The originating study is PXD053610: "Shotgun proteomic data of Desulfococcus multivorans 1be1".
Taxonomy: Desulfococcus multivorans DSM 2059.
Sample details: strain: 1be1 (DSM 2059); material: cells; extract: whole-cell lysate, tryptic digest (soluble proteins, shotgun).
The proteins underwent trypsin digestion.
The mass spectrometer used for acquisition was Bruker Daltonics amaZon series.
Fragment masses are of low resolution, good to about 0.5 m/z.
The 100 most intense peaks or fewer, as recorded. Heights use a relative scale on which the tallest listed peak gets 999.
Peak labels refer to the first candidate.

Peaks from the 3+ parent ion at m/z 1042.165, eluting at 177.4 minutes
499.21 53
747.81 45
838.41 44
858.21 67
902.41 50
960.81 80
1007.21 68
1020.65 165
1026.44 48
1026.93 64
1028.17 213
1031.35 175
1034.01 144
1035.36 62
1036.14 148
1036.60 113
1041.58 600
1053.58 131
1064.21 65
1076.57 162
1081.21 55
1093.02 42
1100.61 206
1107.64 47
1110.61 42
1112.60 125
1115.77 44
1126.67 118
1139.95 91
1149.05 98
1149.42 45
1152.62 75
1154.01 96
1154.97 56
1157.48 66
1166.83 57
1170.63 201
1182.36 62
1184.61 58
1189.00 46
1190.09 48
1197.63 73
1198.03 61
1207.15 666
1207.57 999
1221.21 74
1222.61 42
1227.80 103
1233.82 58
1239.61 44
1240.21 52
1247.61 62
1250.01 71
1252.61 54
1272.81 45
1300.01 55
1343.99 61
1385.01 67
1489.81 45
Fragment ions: 1053.58: y9; 1064.21: y20 2+; 1149.05: y22 2+ +GI; 499.21: b5; 1227.80: b14; 1100.61: b24 2+; 1207.57: b26 2+ +NV
Peptide candidates:
1. NAIVTGGSQGIGTAASLMLAEEGANVC[+57.0215]LTYR, probability 60%
Observed mass: 3123.473 Da